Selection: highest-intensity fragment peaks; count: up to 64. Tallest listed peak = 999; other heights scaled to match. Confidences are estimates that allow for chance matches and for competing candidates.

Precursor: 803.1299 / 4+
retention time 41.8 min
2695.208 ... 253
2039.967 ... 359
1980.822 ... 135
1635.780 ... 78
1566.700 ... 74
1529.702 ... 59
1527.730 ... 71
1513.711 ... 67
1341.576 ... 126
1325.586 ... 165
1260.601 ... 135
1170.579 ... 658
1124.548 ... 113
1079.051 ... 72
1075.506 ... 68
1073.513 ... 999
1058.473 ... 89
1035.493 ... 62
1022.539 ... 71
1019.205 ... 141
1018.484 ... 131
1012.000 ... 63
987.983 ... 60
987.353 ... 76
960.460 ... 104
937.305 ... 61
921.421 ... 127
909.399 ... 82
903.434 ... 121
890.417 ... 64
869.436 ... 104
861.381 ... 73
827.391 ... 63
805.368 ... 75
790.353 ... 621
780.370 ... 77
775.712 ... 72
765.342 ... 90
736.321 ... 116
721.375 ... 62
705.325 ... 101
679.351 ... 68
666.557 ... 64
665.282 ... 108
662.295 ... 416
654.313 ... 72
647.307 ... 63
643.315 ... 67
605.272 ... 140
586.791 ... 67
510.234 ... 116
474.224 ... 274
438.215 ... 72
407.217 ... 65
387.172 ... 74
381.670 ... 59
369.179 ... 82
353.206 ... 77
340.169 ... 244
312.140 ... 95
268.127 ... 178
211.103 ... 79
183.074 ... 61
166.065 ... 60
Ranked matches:
1. GGAGPP(ox)GPEGGKGPAGP(ox)PGP(ox)PGTSGPP(ox)GLQGMP(ox)GER (0.15)
2. GGAGP(ox)PGPEGGKGPAGPP(ox)GP(ox)PGTSGPP(ox)GLQGMP(ox)GER (0.10)
3. GGAGP(ox)PGPEGGKGPAGP(ox)PGPP(ox)GTSGPP(ox)GLQGMP(ox)GER (0.10)
4. other (0.65)
Measured neutral mass: 3208.490 Da
Ions assigned, assuming the first:
* 474.224 = y4
* 605.272 = y5
* 662.295 = y6
* 790.353 = y7
* 903.434 = y8
* 960.460 = y9
* 1073.513 = y10
* 1170.579 = y11
* 510.234 = b7
* 736.321 = b9
* 1035.493 = b13
* 1260.601 = b16
* 1527.730 = b19
* 2039.967 = b25
* 387.172 = y7-17(2+)
* 369.179 = internal-P(ox)PGT

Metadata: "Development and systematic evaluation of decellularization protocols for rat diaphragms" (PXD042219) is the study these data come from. Taxon: Rattus norvegicus. The study compares decellularization protocols for rat diaphragms using 1% or 0.1% sodium dodecyl sulfate or 4% sodium deoxycholate, applied by orbital shaking or retrograde perfusion through the vena cava. Decellularized matrices were assessed by DNA quantification, biomechanics, histology, electron microscopy and proteomics. Proteolysis: trypsin. Note that the instrument was impact II.